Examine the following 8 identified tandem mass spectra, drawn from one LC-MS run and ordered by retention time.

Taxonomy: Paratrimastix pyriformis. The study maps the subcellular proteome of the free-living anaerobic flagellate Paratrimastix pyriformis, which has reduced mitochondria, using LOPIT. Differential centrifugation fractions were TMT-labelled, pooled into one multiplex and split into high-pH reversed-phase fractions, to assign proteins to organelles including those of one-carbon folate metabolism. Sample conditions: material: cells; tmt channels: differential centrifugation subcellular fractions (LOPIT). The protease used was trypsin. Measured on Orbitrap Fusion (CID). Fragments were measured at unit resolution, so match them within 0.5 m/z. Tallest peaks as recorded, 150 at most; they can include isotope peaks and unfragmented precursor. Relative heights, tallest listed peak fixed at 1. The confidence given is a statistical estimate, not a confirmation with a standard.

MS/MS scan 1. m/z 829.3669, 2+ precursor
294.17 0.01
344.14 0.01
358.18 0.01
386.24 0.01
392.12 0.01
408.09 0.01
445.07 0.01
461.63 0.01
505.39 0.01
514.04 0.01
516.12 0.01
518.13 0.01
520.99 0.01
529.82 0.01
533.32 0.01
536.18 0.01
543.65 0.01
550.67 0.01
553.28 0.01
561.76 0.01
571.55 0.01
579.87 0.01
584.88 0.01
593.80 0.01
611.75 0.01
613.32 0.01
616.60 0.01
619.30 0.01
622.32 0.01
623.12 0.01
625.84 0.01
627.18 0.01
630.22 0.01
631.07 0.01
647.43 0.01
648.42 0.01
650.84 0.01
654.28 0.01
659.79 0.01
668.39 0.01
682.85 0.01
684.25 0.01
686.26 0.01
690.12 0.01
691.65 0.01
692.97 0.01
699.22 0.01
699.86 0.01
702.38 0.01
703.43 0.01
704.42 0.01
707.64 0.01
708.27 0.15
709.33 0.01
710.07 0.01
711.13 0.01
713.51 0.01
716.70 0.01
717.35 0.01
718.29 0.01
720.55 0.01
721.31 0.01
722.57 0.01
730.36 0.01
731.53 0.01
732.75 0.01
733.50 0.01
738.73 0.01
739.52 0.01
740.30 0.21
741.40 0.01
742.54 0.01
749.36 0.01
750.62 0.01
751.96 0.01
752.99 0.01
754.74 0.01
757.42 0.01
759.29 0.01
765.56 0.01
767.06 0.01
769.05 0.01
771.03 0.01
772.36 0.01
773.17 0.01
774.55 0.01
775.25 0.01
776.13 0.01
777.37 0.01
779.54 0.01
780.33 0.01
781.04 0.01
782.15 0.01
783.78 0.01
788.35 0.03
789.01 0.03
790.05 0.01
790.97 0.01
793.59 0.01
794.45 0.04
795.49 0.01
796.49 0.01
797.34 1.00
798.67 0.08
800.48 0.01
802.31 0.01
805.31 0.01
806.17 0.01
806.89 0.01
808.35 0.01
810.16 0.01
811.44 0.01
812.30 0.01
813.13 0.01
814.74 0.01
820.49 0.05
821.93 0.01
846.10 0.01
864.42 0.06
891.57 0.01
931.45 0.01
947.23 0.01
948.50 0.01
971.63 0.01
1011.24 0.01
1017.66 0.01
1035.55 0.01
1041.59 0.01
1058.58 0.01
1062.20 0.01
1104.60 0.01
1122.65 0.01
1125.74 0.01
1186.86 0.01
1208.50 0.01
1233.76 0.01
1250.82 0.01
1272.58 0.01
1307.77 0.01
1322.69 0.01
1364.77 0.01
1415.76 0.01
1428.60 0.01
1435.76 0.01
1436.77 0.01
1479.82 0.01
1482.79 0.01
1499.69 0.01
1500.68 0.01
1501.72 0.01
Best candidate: [TMT6plex]-RFNM[Oxidation]PGSSQGGDC[Carbamidomethyl]
Confidence: 0.90
Residues the ladder does not order: R1-M4, P5-D12
Annotated peaks:
| m/z | ion |
|---|---|
| 740.30 | b12++ |
| 864.42 | y9 |
| 820.49 | prec-H2O++ |
| 794.45 | b4 |
| 795.49 | b4 isotope |

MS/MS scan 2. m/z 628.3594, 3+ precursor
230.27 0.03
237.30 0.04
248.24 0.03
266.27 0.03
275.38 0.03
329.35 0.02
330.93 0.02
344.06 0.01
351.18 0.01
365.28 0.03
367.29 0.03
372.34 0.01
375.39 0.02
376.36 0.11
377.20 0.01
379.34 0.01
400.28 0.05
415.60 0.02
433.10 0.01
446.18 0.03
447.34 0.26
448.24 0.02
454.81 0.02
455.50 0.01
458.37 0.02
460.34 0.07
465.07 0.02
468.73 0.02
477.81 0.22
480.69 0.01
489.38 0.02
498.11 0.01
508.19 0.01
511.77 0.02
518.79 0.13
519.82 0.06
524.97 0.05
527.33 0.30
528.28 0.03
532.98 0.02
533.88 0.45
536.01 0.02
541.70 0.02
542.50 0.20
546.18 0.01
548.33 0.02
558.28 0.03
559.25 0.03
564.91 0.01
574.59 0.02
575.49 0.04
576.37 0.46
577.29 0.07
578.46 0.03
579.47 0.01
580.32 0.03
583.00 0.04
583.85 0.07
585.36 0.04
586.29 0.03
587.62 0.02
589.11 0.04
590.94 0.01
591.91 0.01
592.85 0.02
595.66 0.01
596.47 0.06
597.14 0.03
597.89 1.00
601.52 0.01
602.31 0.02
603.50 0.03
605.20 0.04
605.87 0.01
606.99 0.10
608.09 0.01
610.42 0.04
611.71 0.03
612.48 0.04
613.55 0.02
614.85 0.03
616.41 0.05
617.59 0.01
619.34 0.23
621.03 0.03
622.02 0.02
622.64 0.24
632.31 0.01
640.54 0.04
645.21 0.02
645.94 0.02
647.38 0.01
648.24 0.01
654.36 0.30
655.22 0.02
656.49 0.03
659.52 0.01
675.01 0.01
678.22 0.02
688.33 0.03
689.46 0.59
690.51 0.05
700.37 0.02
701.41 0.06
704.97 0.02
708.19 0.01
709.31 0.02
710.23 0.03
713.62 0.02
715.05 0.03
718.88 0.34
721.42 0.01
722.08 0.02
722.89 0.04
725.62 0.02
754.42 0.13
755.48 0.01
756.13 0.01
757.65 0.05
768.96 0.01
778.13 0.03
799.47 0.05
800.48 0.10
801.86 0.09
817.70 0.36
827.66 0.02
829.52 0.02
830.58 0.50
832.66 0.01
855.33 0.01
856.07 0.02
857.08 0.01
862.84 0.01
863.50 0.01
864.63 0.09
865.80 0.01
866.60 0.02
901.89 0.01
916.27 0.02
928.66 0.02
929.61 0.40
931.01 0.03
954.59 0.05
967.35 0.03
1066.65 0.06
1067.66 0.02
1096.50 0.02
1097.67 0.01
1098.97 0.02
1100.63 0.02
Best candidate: [TMT6plex]-VETAAEVHQLEAK[TMT6plex]
Confidence: 0.99
Residues the ladder does not order: V1-E2, T3-A5
Annotated peaks:
| m/z | ion |
|---|---|
| 597.89 | b9++ |
| 689.46 | y4 |
| 830.58 | b6 |
| 576.37 | y3 |
| 533.88 | b8++ |
| 929.61 | b7 |
| 817.70 | y5 |
| 718.88 | b11++ |
| 527.33 | y7++ |
| 447.34 | y2 |
| 622.64 | prec-H2O+++ |
| 477.81 | y6++ |
| 754.42 | b12++ |
| 376.36 | y1 |
| 800.48 | y5-NH3 |
| 577.29 | y3 isotope |
| 1066.65 | b8 |
| 701.41 | b5 |
| 954.59 | y6 |
| 690.51 | y4 isotope |
| 612.48 | b4-H2O |
| 458.37 | b2 |
| 448.24 | y2 isotope |
| 1067.66 | b8 isotope |
| 377.20 | y1 isotope |

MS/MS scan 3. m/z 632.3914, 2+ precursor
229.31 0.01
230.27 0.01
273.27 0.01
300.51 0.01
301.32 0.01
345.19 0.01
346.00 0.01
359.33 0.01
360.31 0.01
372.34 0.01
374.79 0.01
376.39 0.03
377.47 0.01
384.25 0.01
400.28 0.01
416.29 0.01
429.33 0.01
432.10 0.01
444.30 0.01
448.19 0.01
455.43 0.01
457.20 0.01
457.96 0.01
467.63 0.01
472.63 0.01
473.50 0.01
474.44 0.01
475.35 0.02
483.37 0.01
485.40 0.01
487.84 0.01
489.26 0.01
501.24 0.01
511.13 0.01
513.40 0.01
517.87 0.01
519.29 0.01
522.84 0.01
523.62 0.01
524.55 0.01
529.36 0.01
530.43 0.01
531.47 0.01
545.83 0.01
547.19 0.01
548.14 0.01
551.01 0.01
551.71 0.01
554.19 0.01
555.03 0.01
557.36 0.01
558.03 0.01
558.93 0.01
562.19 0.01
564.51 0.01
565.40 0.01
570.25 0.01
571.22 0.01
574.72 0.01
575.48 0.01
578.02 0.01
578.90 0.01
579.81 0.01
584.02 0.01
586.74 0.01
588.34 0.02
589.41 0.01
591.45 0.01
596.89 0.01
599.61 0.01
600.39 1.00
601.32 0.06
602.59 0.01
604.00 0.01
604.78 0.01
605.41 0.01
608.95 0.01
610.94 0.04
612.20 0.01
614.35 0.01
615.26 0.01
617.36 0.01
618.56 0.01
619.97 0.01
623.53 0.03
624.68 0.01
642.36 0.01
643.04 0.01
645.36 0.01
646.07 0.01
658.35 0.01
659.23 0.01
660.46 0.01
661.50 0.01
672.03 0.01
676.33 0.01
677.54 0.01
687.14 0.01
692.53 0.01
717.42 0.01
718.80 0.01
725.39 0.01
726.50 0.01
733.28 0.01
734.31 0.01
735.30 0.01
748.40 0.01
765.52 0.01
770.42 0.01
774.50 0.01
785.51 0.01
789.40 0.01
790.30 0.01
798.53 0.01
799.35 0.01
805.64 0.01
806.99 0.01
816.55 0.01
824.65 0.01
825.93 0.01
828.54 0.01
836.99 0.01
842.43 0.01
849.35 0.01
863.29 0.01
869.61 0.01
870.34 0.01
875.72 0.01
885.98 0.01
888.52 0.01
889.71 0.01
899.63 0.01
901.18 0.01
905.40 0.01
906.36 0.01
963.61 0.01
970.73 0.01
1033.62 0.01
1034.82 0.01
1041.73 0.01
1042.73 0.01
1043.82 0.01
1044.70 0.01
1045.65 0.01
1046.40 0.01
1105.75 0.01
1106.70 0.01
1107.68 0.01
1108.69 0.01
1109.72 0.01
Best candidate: [TMT6plex]-AM[Oxidation]VELVK[TMT6plex]
Confidence: 0.90
Residues the ladder does not order: A1-E4, L5-V6
Annotated peaks:
| m/z | ion |
|---|---|
| 376.39 | y1 |
| 623.53 | prec-H2O++ |
| 588.34 | y3 |
| 589.41 | y3 isotope |
| 377.47 | y1 isotope |

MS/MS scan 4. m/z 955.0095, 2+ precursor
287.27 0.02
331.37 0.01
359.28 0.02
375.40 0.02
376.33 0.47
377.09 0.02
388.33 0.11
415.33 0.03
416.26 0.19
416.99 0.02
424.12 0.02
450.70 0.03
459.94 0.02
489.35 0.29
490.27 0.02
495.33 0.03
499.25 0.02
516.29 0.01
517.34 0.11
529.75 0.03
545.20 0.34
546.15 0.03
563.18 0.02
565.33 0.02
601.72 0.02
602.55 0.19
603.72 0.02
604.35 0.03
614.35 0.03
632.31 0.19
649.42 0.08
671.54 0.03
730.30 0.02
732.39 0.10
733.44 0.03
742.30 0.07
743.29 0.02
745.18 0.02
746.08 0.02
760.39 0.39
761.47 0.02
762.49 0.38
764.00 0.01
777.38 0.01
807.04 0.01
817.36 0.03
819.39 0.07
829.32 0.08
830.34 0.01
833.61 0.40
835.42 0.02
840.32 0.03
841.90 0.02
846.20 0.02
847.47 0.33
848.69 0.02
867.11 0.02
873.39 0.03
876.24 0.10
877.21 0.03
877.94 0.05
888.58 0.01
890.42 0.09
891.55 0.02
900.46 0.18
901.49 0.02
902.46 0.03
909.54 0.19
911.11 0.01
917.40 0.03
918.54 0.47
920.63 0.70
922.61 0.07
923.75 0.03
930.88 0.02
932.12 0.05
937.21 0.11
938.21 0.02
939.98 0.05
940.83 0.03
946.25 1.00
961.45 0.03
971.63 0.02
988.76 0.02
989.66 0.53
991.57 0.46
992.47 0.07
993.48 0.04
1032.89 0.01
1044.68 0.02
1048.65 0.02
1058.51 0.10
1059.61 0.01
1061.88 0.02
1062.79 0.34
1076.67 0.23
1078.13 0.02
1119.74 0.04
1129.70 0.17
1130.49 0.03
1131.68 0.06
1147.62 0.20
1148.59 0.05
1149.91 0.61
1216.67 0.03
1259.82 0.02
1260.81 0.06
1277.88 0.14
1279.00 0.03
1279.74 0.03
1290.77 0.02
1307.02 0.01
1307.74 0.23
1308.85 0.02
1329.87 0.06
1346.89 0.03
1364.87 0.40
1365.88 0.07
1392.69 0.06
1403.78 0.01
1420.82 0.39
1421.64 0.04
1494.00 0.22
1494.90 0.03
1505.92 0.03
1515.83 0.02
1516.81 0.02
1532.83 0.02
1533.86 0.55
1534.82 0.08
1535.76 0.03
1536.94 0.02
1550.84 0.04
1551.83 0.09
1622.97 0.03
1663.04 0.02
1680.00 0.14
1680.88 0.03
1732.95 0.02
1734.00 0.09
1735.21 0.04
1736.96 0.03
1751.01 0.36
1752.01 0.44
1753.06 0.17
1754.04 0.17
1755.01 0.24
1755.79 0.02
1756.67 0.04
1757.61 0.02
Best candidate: [TMT6plex]-GEESQSAASAC[Carbamidomethyl]LLK[TMT6plex]
Confidence: 0.99
Residues the ladder does not order: none
Annotated peaks:
| m/z | ion |
|---|---|
| 946.25 | prec-H2O++ |
| 920.63 | y6 |
| 1149.91 | y9 |
| 1533.86 | b13 |
| 989.66 | b8 |
| 376.33 | y1 |
| 918.54 | b7 |
| 991.57 | y7 |
| 1364.87 | y11 |
| 833.61 | y5 |
| 760.39 | b5 |
| 1420.82 | b12 |
| 762.49 | y4 |
| 1062.79 | y8 |
| 545.20 | b3 |
| 847.47 | b6 |
| 489.35 | y2 |
| 1076.67 | b9 |
| 1307.74 | b11 |
| 1494.00 | y12 |
| 1147.62 | b10 |
| 602.55 | y3 |
| 632.31 | b4 |
| 416.26 | b2 |
| 900.46 | b7-H2O |
| 1129.70 | b10-H2O |
| 1277.88 | y10 |
| 517.34 | a3 |
| 388.33 | a2 |
| 732.39 | a5 |
| 1058.51 | b9-H2O |
| 1534.82 | b13 isotope |
| 992.47 | y7 isotope |
| 819.39 | a6 |
| 1365.88 | y11 isotope |
| 1131.68 | y9-H2O |
| 1260.81 | y10-NH3 |
| 1148.59 | b10 isotope |
| 1421.64 | b12 isotope |
| 1622.97 | y13 |
| 1346.89 | y11-H2O |
| 546.15 | b3 isotope |
| 604.35 | a4 |
| 1279.00 | y10 isotope |
| 1494.90 | y12 isotope |
| 614.35 | b4-H2O |
| 1048.65 | a9 |
| 490.27 | y2 isotope |
| 603.72 | y3 isotope |
| 1308.85 | b11 isotope |
| 761.47 | b5 isotope |

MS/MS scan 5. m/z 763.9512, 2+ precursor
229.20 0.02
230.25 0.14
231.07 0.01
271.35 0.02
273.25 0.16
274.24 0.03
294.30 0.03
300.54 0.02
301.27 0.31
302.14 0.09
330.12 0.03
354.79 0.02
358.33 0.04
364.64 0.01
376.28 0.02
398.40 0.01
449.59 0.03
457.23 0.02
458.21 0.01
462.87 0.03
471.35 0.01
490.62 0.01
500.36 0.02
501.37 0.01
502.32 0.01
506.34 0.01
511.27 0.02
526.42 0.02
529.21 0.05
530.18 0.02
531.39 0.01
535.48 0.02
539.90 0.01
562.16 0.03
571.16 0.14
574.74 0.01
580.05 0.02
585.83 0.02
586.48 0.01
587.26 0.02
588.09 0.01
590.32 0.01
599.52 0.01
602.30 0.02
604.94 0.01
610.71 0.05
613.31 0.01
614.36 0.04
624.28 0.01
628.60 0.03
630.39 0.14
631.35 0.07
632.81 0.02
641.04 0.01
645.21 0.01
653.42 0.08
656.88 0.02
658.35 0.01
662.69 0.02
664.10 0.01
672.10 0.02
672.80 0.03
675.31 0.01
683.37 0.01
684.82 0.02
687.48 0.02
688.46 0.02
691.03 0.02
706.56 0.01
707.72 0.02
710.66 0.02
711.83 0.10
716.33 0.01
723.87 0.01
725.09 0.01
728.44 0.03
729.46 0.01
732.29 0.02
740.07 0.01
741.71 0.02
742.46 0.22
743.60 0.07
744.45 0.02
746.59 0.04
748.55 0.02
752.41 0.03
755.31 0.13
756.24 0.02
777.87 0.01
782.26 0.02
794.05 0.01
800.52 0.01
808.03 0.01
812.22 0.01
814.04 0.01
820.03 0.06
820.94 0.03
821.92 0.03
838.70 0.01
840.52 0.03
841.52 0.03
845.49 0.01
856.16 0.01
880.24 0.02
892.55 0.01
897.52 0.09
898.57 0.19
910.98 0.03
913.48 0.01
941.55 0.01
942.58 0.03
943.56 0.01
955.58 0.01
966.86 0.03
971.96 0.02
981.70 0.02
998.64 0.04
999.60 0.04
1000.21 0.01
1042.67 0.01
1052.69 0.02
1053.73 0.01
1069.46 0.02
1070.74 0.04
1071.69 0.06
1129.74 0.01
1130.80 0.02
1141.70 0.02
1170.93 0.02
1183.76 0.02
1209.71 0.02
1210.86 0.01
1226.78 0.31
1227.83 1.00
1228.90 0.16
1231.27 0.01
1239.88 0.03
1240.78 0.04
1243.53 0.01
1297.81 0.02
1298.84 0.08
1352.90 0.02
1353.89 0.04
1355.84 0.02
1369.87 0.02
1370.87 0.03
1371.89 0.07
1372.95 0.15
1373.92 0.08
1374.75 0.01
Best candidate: [TMT6plex]-APMTPLTQAVLR
Confidence: 0.99
Residues the ladder does not order: P2-M3, P5-L6, T7-L11
Annotated peaks:
| m/z | ion |
|---|---|
| 1226.78 | y11 |
| 301.27 | b1 |
| 273.25 | a1 |
| 630.39 | b4 |
| 755.31 | prec-H2O++ |
| 897.52 | y8 |
| 631.35 | b4 isotope |
| 529.21 | b3 |
| 998.64 | y9 |
| 840.52 | b6 |
| 1352.90 | b11 |
| 530.18 | b3 isotope |

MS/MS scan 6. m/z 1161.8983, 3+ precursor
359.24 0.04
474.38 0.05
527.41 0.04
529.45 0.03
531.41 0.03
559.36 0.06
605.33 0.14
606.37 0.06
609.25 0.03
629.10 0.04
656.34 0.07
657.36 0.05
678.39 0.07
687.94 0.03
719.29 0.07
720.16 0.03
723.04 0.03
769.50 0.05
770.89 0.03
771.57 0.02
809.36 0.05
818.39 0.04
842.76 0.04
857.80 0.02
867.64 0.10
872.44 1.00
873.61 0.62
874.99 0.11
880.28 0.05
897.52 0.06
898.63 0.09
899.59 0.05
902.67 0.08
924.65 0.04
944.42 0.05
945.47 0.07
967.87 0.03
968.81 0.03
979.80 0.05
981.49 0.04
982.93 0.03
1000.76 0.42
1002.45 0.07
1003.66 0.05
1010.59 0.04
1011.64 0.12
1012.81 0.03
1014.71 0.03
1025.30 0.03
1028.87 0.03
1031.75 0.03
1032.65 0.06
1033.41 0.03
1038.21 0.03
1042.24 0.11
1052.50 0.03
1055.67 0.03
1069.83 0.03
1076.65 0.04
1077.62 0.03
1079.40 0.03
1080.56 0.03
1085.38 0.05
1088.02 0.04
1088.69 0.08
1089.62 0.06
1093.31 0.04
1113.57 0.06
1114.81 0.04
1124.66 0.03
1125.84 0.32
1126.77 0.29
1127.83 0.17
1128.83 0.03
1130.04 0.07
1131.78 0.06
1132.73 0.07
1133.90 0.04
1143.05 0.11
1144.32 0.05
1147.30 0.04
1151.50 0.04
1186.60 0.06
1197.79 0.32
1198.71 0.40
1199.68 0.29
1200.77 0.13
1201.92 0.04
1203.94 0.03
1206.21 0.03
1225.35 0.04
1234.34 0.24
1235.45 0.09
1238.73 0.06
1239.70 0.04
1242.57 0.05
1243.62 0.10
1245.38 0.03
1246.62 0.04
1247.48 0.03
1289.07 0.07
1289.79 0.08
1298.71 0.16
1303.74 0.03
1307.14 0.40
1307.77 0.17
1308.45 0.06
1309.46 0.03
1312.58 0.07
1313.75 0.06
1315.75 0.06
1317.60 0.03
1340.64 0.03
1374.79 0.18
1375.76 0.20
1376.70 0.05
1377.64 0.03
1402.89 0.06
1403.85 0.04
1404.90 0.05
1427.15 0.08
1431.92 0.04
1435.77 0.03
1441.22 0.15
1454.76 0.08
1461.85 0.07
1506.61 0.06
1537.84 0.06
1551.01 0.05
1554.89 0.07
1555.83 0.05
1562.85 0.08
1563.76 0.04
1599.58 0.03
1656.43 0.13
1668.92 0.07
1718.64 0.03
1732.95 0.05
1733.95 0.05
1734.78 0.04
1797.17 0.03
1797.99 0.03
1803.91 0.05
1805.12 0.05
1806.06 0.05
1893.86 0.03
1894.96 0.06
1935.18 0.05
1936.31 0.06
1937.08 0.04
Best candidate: [TMT6plex]-ISEC[Carbamidomethyl]PQSGASGASTGLAMFSDSLQPAVMDAIR
Confidence: 0.99
Residues the ladder does not order: I1-E3, C4-S7, A9-S10, G15-L16, M18-F19, D21-L23, P25-V27, D29-R32
Annotated peaks:
| m/z | ion |
|---|---|
| 872.44 | y8 |
| 873.61 | y8 isotope |
| 1000.76 | y9 |
| 1198.71 | y24++ |
| 1374.79 | b12 |
| 1298.71 | y12-NH3 |
| 605.33 | y5 |
| 902.67 | b17++ |
| 1088.69 | b8 |
| 1562.85 | b14 |
| 1461.85 | b13 |
| 1402.89 | y13 |
| 1089.62 | b8 isotope |
| 559.36 | b3 |
| 1315.75 | y12 |
| 606.37 | y5 isotope |
| 1732.95 | b16 |
| 1803.91 | b17 |
| 474.38 | y4 |
| 1403.85 | y13 isotope |
| 1246.62 | b10 |
| 1563.76 | b14 isotope |
| 1247.48 | b10 isotope |
| 1303.74 | b11 |
| 1031.75 | b7 |
| 531.41 | a3 |

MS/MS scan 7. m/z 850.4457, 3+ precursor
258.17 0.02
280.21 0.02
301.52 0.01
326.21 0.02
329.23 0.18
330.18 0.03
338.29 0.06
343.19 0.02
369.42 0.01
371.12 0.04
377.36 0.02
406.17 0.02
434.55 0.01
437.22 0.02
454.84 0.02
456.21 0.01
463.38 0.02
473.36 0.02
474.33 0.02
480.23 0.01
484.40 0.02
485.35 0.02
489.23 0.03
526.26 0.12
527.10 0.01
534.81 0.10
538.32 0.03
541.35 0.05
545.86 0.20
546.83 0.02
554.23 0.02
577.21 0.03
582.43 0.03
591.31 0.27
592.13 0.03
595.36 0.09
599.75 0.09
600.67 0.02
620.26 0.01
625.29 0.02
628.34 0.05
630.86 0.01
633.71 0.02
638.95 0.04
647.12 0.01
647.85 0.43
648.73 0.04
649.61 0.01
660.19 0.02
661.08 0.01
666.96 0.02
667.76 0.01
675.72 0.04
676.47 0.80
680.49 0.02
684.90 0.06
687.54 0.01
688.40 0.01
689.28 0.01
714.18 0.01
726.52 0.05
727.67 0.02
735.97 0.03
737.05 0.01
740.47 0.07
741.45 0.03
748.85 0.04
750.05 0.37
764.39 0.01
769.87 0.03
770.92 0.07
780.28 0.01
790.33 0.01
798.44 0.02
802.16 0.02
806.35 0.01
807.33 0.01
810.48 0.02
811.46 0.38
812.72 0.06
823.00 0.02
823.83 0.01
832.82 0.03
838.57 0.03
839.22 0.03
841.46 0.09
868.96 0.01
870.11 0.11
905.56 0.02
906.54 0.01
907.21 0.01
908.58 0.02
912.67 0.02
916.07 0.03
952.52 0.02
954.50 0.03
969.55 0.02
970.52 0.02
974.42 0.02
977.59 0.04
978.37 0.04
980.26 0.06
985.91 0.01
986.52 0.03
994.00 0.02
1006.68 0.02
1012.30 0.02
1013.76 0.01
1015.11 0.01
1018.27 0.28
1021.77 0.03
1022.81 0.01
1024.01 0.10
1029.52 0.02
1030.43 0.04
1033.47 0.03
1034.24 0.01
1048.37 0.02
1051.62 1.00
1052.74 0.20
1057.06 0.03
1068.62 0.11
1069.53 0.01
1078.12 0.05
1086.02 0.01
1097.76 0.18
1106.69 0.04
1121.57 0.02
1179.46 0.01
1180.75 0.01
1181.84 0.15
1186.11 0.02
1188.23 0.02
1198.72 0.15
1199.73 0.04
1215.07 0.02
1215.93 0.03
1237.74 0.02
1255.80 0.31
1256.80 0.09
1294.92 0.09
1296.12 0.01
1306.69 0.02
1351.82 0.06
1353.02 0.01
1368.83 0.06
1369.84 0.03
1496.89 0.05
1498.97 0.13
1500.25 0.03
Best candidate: [TMT6plex]-VPQADAPC[Carbamidomethyl]IIGFPIDMGTVYR
Confidence: 0.99
Residues the ladder does not order: P2-D5, P7-C8, P13-I14
Annotated peaks:
| m/z | ion |
|---|---|
| 1051.62 | y9 |
| 676.47 | b11++ |
| 647.85 | b10++ |
| 811.46 | b6 |
| 750.05 | b12++ |
| 1255.80 | y11 |
| 1052.74 | y9 isotope |
| 1097.76 | b19-H2O++ |
| 329.23 | b1 |
| 1198.72 | y10 |
| 1181.84 | b9 |
| 1498.97 | b12 |
| 526.26 | y9++ or a3 |
| 1068.62 | b8 |
| 870.11 | y15++ |
| 534.81 | b8++ |
| 1294.92 | b10 |
| 595.36 | y5 |
| 841.46 | y7 |
| 599.75 | y10++ |
| 1256.80 | y11 isotope |
| 740.47 | b5 |
| 684.90 | y12++ |
| 1351.82 | b11 |
| 1368.83 | y12 |
| 338.29 | y2 |
| 726.52 | y6 |
| 1106.69 | b19++ |
| 1199.73 | y10 isotope |
| 538.32 | y4 |
| 1369.84 | y12 isotope |
| 437.22 | y3 |
| 1188.23 | b20++ |
| 727.67 | y6 isotope |
| 912.67 | b15++ |
| 905.56 | y16++ |
| 1353.02 | b11 isotope |
| 1296.12 | b10 isotope |
| 1069.53 | b8 isotope |

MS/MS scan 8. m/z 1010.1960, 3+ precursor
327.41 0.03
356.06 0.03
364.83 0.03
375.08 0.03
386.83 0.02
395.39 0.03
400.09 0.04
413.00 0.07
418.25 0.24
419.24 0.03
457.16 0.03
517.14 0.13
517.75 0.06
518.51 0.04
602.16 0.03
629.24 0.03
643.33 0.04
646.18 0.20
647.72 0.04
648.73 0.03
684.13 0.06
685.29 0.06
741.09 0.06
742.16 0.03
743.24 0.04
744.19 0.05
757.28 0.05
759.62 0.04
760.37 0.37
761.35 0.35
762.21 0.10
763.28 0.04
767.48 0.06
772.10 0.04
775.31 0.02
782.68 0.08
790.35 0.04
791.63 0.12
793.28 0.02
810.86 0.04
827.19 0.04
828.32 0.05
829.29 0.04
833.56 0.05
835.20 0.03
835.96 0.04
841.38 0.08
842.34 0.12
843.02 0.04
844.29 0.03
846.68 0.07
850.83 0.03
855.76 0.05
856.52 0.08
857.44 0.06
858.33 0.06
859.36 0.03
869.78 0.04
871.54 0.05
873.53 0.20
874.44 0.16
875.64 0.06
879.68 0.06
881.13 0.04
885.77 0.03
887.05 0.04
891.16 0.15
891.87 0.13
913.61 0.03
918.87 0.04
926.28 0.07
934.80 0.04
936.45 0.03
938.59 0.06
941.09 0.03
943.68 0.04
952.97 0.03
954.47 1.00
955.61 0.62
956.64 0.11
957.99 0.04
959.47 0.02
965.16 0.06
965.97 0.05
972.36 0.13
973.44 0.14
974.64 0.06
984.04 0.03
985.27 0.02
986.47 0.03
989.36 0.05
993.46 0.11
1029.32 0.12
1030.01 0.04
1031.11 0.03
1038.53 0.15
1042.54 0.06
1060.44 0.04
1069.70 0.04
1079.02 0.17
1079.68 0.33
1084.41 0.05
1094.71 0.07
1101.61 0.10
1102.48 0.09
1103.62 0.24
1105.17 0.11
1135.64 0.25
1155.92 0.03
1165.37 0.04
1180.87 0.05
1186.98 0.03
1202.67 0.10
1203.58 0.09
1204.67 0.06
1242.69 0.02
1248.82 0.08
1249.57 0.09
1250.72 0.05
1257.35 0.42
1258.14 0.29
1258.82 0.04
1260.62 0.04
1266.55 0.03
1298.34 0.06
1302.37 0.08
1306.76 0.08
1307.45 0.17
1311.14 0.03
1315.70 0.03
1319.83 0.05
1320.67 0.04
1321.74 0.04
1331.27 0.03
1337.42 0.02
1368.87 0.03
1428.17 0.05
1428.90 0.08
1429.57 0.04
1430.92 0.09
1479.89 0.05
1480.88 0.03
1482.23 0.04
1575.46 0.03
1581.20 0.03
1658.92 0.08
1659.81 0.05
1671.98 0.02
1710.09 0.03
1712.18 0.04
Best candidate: [TMT6plex]-ALELGGAIPEEGITEAFEVLNEVNER
Confidence: 0.99
Residues the ladder does not order: A1-L4, G5-A7, E10-I13, T14-A16, N24-R26
Annotated peaks:
| m/z | ion |
|---|---|
| 954.47 | b8 |
| 955.61 | b8 isotope |
| 760.37 | y6 |
| 418.25 | y3 |
| 646.18 | y5 |
| 873.53 | y7 |
| 1079.02 | b19++ |
| 891.16 | b16++ |
| 517.14 | y4 |
| 972.36 | y8 |
| 1101.61 | y9 |
| 841.38 | b7 |
| 989.36 | y17++ |
| 743.24 | y6-NH3 |
| 400.09 | y3-H2O |
| 419.24 | y3 isotope |
| 936.45 | b8-H2O |
| 1186.98 | y22++ |
| 775.31 | y13++ |